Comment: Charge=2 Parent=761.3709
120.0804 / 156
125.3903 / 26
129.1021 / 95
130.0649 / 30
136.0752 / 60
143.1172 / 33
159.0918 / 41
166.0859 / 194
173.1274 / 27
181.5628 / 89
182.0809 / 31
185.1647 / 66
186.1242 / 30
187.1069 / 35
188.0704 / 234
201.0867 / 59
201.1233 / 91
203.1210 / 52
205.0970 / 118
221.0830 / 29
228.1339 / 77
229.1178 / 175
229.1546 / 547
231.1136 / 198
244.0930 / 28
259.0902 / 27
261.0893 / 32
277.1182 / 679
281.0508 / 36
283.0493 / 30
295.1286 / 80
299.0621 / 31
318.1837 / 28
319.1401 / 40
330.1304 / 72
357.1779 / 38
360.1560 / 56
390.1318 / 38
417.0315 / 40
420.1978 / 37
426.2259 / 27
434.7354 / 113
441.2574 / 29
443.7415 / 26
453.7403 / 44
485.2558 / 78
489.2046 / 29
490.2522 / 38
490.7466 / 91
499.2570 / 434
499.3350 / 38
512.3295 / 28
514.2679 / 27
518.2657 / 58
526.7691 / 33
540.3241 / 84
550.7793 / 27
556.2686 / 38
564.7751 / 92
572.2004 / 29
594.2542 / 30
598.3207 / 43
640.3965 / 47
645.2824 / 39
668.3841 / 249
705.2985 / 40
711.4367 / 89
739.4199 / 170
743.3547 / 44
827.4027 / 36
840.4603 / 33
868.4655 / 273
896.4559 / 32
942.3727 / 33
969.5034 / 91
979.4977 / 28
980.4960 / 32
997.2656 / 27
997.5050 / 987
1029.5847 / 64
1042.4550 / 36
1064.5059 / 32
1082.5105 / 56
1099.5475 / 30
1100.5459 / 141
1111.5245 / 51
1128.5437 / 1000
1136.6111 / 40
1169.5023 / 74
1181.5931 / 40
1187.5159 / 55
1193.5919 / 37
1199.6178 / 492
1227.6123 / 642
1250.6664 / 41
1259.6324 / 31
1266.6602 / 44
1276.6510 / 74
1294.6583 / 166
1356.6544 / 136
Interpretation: GLRNVQAEEMVEF (99%)
Mods: none
Formula: C65H104N18O22S
Theoretical neutral mass: 1520.7293 Da
Precursor error: -1.4 ppm
Explained intensity: 68%
Cleavages seen: 9 of 12
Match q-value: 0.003
Taxon: Homo sapiens
Neutral mass: 1520.727 Da
Stretches of unproven order: G1-N4
Annotation: imm F (120.0804) | a2 (143.1172) | y1 (166.0859) | internal AE (201.0867) | internal VE-CO (201.1233) | internal MV-CO (203.1210) | internal VQ (228.1339) | internal VE (229.1178) | internal MV (231.1136) | internal EE (259.0902) | internal EM (261.0893) | y2-H2O (277.1182) | y2 (295.1286) | internal AEE (330.1304) | internal EMV (360.1560) | internal EEM (390.1318) | b8-NH3++ (426.2259) | b8++ (434.7354) | b4 (441.2574) | internal EEMV (489.2046) | b9-H2O++ (490.2522) | b9-NH3++ (490.7466) | b9++ (499.2570) | a5 (512.3295) | b5 (540.3241) | b10-NH3++ (556.2686) | b10++ (564.7751) | b6 (668.3841) | b7 (739.4199) | b8 (868.4655) | a9 (969.5034) | b9-H2O (979.4977) | b9-H2O isotope (980.4960) | b9 (997.5050) | a10 (1100.5459) | b10-NH3 (1111.5245) | b10 (1128.5437) | a11 (1199.6178) | b11 (1227.6123) | b12 (1356.6544)

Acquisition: Taxonomy: Homo sapiens. Proteolysis: chymotrypsin. Tandem mass spectra were obtained on Orbitrap Eclipse by means of HCD fragmentation.